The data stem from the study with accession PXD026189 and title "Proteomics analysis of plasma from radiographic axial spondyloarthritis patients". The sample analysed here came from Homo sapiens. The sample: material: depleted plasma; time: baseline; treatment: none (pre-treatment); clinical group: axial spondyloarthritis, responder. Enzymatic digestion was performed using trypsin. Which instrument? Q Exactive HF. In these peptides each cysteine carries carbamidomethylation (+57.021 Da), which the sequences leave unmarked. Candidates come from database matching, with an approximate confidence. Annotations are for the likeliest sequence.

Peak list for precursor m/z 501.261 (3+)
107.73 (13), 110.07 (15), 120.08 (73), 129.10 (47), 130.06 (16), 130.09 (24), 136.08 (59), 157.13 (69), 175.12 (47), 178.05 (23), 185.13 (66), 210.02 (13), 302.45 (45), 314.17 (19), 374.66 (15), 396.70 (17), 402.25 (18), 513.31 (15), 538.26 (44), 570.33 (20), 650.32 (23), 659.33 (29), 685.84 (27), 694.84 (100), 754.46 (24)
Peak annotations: a2 (157.13) | y1 (175.12) | b2 (185.13) | b3 (314.17) | y4 (513.31) | y10^2+ (538.26) | y5 (570.33) | y12-H2O^2+ (650.32) | y12^2+ (659.33) | y13-H2O^2+ (685.84) | y13^2+ (694.84) | y7 (754.46)
Ranked matches:
1. LAELPADALGPLQR, carrying a calcium ion in place of two protons (+37.947 Da) at an undetermined site (0.90)
Source protein: Insulin-like growth factor-binding protein complex acid labile subunit (IGFALS, P35858)
Measured neutral mass: 1500.761 Da